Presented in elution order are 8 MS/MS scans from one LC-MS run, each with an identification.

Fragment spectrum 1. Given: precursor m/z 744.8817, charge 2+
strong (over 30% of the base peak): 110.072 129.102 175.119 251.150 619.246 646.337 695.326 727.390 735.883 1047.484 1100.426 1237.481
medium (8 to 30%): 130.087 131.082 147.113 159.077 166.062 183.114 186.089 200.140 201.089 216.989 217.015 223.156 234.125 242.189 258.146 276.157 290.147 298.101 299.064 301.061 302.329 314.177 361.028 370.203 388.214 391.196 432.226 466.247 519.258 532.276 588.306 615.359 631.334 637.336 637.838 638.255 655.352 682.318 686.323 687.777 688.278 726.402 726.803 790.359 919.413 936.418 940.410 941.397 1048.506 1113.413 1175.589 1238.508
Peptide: EALKKEEEANAEK [0.99]
Mass error: +1.4 ppm
Cleavages seen: 8 of 12
Order taken from the database: E1-A2, A9-A11
Peak annotations: 129.102 is y1-H2O; 130.087 is y1-NH3; 147.113 is y1; 201.089 is b2; 258.146 is y2-H2O; 276.157 is y2; 314.177 is b3; 532.276 is y5; 588.306 is y10 2+; 735.883 is parent-H2O 2+; 790.359 is y7; 919.413 is y8; 1047.484 is y9; 1175.589 is y10

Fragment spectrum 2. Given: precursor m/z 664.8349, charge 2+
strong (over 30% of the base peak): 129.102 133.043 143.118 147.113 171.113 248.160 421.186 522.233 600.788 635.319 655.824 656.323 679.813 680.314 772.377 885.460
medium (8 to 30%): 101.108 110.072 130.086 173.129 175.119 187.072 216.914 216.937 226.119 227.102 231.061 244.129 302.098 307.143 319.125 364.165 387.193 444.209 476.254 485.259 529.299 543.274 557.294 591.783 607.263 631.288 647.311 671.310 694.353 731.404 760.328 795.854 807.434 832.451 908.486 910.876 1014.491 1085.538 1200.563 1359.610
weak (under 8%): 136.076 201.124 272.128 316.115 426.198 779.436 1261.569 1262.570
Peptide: KDAELHITGGC(cam)K [0.99]
Mass error: -0.1 ppm
Cleavages seen: 10 of 11
Protein match: Glyceraldehyde-3-phosphate dehydrogenase (QR46_3453, A0A132NR14)
Location: 105-116
Order taken from the database: A3-E4
Peak annotations: 101.108 is a1; 110.072 is immonium H; 129.102 is y1-H2O; 130.086 is y1-NH3; 133.043 is immonium C(cam); 147.113 is y1; 187.072 is int(DA); 226.119 is b2-H2O; 227.102 is b2-NH3; 244.129 is b2; 307.143 is y2; 316.115 is int(DAE); 364.165 is y3; 421.186 is y4; 426.198 is b4-H2O; 444.209 is b4; 522.233 is y5; 529.299 is a5; 543.274 is y10 2+; 557.294 is b5; 591.783 is b11 2+; 600.788 is y11 2+; 635.319 is y6; 655.824 is parent-H2O 2+; 656.323 is parent-NH3 2+; 694.353 is b6; 772.377 is y7; 779.436 is a7; 807.434 is b7; 885.460 is y8; 908.486 is b8; 1085.538 is y10; 1200.563 is y11

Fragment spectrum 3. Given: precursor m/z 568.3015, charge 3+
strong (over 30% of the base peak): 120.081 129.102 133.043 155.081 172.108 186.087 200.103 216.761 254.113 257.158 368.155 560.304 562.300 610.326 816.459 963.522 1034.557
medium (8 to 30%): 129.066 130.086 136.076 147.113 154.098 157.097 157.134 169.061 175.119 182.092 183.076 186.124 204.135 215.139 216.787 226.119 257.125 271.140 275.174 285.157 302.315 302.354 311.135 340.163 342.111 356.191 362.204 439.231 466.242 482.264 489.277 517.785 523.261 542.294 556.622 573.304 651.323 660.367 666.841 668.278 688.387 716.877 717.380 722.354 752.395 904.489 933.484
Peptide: QAAGGVGQAFGAKPTSAGK [0.99]
Mass error: +1.7 ppm
Cleavages seen: 11 of 18
Order taken from the database: Q1-A2, G4-V6, G7-Q8, G11-K13, P14-T15
Peak annotations: 120.081 is immonium F; 129.066 is int(AG); 129.102 is y1-H2O; 130.086 is y1-NH3; 147.113 is y1; 157.097 is int(GV); 172.108 is a2; 182.092 is b2-H2O; 183.076 is b2-NH3; 186.087 is int(GQ); 186.124 is y2-H2O; 200.103 is b2; 204.135 is y2; 254.113 is b3-NH3; 257.125 is int(GQA); 271.140 is b3; 275.174 is y3; 285.157 is int(VGQ); 311.135 is b4-NH3; 356.191 is int(VGQA); 362.204 is y4; 368.155 is b5-NH3; 466.242 is b6-H2O; 482.264 is y10 2+; 517.785 is y11 2+; 523.261 is b7-H2O; 542.294 is y6-H2O; 560.304 is y6; 562.300 is parent-H2O 3+; 573.304 is y12-NH3 2+; 610.326 is y13 2+; 651.323 is b8-H2O; 716.877 is y16 2+; 717.380 is y16 2+ isotope; 722.354 is b9-H2O; 752.395 is y17 2+; 816.459 is y9; 963.522 is y10; 1034.557 is y11

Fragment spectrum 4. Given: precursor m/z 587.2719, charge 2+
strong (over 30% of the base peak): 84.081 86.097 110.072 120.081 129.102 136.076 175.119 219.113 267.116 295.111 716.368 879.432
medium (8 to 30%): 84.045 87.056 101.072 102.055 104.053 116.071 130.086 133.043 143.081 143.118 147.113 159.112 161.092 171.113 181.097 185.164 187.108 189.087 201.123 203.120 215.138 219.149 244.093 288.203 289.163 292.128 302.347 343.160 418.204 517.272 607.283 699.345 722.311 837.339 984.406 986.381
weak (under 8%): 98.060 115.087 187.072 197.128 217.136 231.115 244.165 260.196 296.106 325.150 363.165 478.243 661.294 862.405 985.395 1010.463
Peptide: YMYQAVENR [0.99]
Mass error: +0.7 ppm
Cleavages seen: 7 of 8
Order taken from the database: Q4-A5
Peak annotations: 84.045 is immonium E-H2O; 87.056 is immonium N; 101.072 is immonium Q; 102.055 is immonium E; 104.053 is immonium M; 136.076 is immonium Y; 175.119 is y1; 267.116 is a2; 289.163 is y2; 295.111 is b2; 325.150 is int(VEN-H2O); 343.160 is int(VEN); 363.165 is int(YQA); 418.204 is y3; 517.272 is y4; 699.345 is y6-NH3; 716.368 is y6; 862.405 is y7-NH3; 879.432 is y7; 1010.463 is y8

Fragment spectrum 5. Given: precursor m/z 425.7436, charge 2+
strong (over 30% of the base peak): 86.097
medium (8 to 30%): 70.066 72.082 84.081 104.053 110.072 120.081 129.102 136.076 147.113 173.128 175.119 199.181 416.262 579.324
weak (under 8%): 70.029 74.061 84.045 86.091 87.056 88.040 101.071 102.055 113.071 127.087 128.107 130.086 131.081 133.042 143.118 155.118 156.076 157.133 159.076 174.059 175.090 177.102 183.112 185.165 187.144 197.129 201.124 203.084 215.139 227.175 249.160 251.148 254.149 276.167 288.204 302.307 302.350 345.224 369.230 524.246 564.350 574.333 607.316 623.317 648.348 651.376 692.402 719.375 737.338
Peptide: ASLYAGIR [0.99]
Mass error: +2.1 ppm
Cleavages seen: 6 of 7
Order taken from the database: A1-S2
Peak annotations: 86.097 is immonium L/I; 131.081 is a2; 136.076 is immonium Y; 159.076 is b2; 173.128 is int(SL-CO); 175.119 is y1; 183.112 is int(SL-H2O); 201.124 is int(SL); 254.149 is b3-H2O; 288.204 is y2; 345.224 is y3; 416.262 is y4; 579.324 is y5; 692.402 is y6

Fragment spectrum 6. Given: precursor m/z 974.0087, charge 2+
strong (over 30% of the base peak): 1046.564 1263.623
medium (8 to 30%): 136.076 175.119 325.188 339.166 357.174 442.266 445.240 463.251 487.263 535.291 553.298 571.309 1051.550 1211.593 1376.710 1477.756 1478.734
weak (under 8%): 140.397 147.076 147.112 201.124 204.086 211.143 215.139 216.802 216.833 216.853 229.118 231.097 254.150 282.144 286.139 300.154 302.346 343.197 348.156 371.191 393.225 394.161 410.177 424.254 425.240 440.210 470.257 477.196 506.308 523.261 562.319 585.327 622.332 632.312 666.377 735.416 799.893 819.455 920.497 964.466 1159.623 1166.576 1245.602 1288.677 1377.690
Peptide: EVAGITLPDMTGTVVSAGTK [0.99]
Mass error: -0.1 ppm
Cleavages seen: 13 of 19
Order taken from the database: E1-V2, G12-V14, S16-T19
Peak annotations: 147.112 is y1; 201.124 is a2; 211.143 is int(LP); 215.139 is int(IT); 229.118 is b2; 282.144 is b3-H2O; 300.154 is b3; 339.166 is b4-H2O; 343.197 is int(AGIT); 357.174 is b4; 442.266 is a5; 445.240 is y5-H2O; 463.251 is y5; 470.257 is b5; 553.298 is b6-H2O; 562.319 is y6; 571.309 is b6; 632.312 is y13 2+; 666.377 is b7-H2O; 819.455 is y9; 920.497 is y10; 1051.550 is y11; 1166.576 is y12; 1245.602 is y13-H2O; 1263.623 is y13; 1376.710 is y14; 1477.756 is y15

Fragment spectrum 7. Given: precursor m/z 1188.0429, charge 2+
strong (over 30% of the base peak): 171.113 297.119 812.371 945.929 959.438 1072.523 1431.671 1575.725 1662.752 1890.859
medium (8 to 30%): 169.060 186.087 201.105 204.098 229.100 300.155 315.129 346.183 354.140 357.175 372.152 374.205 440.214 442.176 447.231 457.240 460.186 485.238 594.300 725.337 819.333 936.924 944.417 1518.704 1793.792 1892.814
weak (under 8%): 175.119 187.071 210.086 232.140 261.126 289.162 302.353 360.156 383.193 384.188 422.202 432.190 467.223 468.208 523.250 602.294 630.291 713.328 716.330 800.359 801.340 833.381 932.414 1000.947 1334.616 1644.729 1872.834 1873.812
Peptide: GIEGQPMSGSPFDIFSMFTGGGR [0.99]
Mass error: -0.4 ppm
Cleavages seen: 20 of 22
Order taken from the database: G1-I2, F12-D13
Peak annotations: 169.060 is int(EG-H2O); 171.113 is b2; 175.119 is y1; 186.087 is int(GQ); 187.071 is int(EG); 201.105 is int(PM-CO); 229.100 is int(PM); 232.140 is y2; 289.162 is y3; 297.119 is int(EGQ-H2O); 300.155 is b3; 315.129 is int(EGQ); 346.183 is y4; 357.175 is b4; 360.156 is int(PFD); 447.231 is y5; 457.240 is a5; 460.186 is int(PMSGS); 467.223 is b5-H2O; 468.208 is b5-NH3; 485.238 is b5; 594.300 is y6; 713.328 is b7; 725.337 is y7; 800.359 is b8; 812.371 is y8; 936.924 is y18-H2O 2+; 944.417 is b10; 945.929 is y18 2+; 959.438 is y9; 1000.947 is y19-H2O 2+; 1072.523 is y10; 1334.616 is y12; 1431.671 is y13; 1518.704 is y14; 1575.725 is y15; 1662.752 is y16; 1793.792 is y17; 1872.834 is y18-H2O; 1873.812 is y18-NH3; 1890.859 is y18

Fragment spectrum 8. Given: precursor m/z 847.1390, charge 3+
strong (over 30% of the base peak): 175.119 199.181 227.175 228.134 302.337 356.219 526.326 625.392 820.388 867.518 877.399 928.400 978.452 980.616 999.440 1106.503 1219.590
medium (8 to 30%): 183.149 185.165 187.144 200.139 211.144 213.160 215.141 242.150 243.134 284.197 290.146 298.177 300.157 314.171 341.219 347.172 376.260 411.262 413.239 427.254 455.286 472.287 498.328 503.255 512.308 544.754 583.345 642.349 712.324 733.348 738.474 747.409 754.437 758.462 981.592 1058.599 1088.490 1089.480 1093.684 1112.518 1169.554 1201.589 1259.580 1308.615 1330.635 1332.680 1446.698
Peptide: ILEAVVIELINILQTGSTENVDR [0.99]
Mass error: +1.8 ppm
Cleavages seen: 19 of 22
Order taken from the database: T18-E19, N20-V21
Peak annotations: 175.119 is y1; 185.165 is int(VI-CO); 199.181 is a2; 200.139 is int(IN-CO); 213.160 is int(VI); 215.141 is int(LE-CO); 227.175 is b2; 228.134 is int(IN); 242.150 is int(LQ); 243.134 is int(LE); 290.146 is y2; 300.157 is int(EAV); 314.171 is int(LEA); 341.219 is int(LIN); 356.219 is b3; 413.239 is int(LEAV); 427.254 is b4; 455.286 is int(VIEL); 498.328 is a5; 503.255 is y4; 526.326 is b5; 544.754 is y10-H2O 2+; 625.392 is b6; 733.348 is y6; 738.474 is b7; 820.388 is y7; 867.518 is b8; 877.399 is y8; 978.452 is y9; 980.616 is b9; 1088.490 is y10-H2O; 1089.480 is y10-NH3; 1093.684 is b10; 1106.503 is y10; 1201.589 is y11-H2O; 1219.590 is y11; 1332.680 is y12; 1446.698 is y13

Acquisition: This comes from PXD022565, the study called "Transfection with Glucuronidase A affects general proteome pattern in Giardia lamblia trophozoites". The sample was prepared from Giardia duodenalis assemblage B. The study tests how stable transfection with a plasmid expressing a foreign gene (E. coli glucuronidase A, GusA, with a puromycin resistance marker) changes the whole proteome of Giardia lamblia WBC6 trophozoites. Untransfected and GusA-transfected trophozoites were compared by label-free shotgun proteomics with three biological replicates each and three repeat injections. The sample: strain: WBC6; material: trophozoites; genotype: wild type (untransfected); medium: modified TYI-S-33. Protease for the digest: trypsin. Data were collected with HCD fragmentation on Q Exactive HF.